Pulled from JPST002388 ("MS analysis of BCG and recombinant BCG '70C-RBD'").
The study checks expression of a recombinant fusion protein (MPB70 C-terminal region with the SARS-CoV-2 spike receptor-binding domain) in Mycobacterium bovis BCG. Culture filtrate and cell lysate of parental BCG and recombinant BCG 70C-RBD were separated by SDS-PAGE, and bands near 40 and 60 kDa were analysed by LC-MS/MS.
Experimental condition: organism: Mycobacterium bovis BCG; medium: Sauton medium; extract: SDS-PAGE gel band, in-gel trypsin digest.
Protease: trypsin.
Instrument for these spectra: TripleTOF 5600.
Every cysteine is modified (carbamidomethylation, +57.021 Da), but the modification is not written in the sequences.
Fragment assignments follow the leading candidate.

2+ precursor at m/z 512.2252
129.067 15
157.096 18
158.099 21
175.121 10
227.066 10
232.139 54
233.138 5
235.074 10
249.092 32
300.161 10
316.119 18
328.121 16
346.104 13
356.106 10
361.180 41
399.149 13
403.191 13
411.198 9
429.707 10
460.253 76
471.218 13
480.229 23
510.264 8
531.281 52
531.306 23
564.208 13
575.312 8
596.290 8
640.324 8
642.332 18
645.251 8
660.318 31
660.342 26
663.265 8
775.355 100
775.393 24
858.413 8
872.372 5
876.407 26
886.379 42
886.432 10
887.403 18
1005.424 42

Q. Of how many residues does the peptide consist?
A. Length: 9 residues.

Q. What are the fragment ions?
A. y1 175.12; y2 232.14; y3 361.18; y4 460.25; y5 531.28; y6 660.34; y7 775.36; y8 876.41; b2 249.09; b5 564.21; b6 663.27; y6-H2O 642.33; y8-H2O 858.41; y8-H2O^2+ 429.71; b3-H2O 346.10; b6-H2O 645.25; precursor-CH4SO^2+ 480.23; EAV internal 300.16; DEA internal 316.12

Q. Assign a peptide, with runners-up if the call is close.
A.
1. M[Oxidation]TDEAVEGR | 0.99

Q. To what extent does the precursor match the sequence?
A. The calculated m/z equals 512.2242; accordingly, the error equals +1.9 ppm.

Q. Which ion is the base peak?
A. The m/z 775.355 peak is y7, meaning the last 7 residues (DEAVEGR), charge 1+.

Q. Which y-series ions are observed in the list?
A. y1, y2, y3, y4, y5, y6, y7 and y8.

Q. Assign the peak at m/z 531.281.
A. Ion: y5. m/z: 531.281. Corresponds to the last 5 residues (AVEGR), charge 1+.